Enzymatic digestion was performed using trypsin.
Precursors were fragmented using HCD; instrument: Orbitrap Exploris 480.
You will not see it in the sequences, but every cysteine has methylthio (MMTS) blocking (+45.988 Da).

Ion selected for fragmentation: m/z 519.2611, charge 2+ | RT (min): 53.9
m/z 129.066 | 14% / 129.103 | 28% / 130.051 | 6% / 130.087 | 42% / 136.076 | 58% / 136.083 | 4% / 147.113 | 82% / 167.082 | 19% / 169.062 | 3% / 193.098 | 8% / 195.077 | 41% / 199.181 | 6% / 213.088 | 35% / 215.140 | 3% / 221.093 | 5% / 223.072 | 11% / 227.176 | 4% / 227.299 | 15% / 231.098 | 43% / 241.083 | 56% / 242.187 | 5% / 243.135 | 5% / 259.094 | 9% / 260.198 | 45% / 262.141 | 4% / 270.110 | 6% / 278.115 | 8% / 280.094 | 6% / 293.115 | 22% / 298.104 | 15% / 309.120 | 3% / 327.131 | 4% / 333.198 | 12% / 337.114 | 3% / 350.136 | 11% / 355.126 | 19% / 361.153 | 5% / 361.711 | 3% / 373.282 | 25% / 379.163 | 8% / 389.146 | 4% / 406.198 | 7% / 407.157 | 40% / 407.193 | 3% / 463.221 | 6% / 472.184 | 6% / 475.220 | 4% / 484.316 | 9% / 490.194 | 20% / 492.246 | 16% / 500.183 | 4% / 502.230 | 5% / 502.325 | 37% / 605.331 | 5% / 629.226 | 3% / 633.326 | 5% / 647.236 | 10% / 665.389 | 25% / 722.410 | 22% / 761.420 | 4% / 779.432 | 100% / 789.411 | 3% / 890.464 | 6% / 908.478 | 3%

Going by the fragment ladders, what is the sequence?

At charge 2+, a precursor m/z of 519.2611 gives a neutral mass of 1036.508 Da.

Beginning at water plus a proton (19.018), read the y ions from the C-terminus:
y1 147.113: +128.095 = K
y2 260.198: +113.085 = L/I
y3 373.282: +113.084 = L/I
y4 502.325: +129.043 = E
y5 665.389: +163.064 = Y
y6 722.410: +57.021 = G
y7 779.432: +57.022 = G
y8 908.478: +129.046 = E
What is left from the last y ion to MH+: 129.04 = E

The assignment is EEGGYEIIK, and calculation gives its mass as 1036.508 Da. Note that the steps do not separate L from I.

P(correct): 0.99
Ion assignments: [(147.113, "y1+"), (260.198, "y2+"), (373.282, "y3+"), (502.325, "y4+"), (665.389, "y5+"), (333.198, "y5++"), (722.410, "y6+"), (361.711, "y6++"), (779.432, "y7+"), (908.478, "y8+"), (259.094, "b2+"), (129.103, "y1-H2O+"), (130.087, "y1-NH3+"), (242.187, "y2-H2O+"), (484.316, "y4-H2O+"), (761.420, "y7-H2O+"), (890.464, "y8-H2O+"), (241.083, "b2-H2O+"), (298.104, "b3-H2O+"), (355.126, "b4-H2O+"), (647.236, "b6-H2O+"), (231.098, "a2+"), (193.098, "int(GY-CO)"), (199.181, "int(II-CO)"), (215.140, "int(EI-CO)"), (221.093, "int(GY)"), (227.176, "int(II)"), (243.135, "int(EI)"), (278.115, "int(GGY)"), (293.115, "int(YE)"), (350.136, "int(GYE)"), (406.198, "int(YEI)"), (407.157, "int(EGGY)"), (463.221, "int(GYEI)"), (136.076, "immonium Y")]